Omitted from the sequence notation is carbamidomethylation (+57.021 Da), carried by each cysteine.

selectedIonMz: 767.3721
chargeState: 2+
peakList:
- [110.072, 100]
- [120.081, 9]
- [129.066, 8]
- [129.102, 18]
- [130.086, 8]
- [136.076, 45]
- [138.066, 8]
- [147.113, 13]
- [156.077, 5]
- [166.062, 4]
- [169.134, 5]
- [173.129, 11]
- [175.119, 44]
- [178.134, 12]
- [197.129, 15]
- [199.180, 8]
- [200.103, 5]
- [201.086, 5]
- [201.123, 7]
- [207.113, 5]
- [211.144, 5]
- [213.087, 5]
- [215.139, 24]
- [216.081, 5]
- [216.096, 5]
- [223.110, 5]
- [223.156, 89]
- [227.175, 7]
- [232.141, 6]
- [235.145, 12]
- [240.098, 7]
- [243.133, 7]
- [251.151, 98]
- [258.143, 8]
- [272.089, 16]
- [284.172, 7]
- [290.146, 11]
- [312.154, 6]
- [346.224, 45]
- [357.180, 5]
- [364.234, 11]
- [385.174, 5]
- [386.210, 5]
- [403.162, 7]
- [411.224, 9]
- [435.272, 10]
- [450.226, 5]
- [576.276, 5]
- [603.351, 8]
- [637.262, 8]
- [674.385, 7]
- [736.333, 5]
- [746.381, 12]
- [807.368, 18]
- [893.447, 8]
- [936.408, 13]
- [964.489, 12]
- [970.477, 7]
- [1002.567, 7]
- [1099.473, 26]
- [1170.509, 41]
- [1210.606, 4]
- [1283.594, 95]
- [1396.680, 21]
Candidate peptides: {"HLLAYEAVSMEDR": "99%"}
Formula: C66H104N18O22S; Precursor mass error: +0.2 ppm; Bond coverage: 10 of 12; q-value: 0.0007
Explained peaks: imm H 110.072, imm Y 136.076, y1 175.119, internal-LL-28 199.180, internal-EA 201.086, a2 223.156, internal-LL 227.175, b2 251.151, internal-AVS 258.143, y2 290.146, b3-18 346.224, b3 364.234, b4 435.272, y5 637.262, y6 736.333, y7 807.368, y8 936.408, y9 1099.473, y10 1170.509, y11 1283.594, y12 1396.680

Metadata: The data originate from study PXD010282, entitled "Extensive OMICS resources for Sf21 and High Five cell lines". The study's record names Spodoptera frugiperda and Trichoplusia ni. Sample conditions: strain: Sf21; material: cells; extract: tryptic peptides, high pH reversed-phase prefractionated; method: MaxQuant Andromeda peak list, HCD FTMS. Protein cleavage by trypsin. Note that fragments of known charge are reported as if singly charged.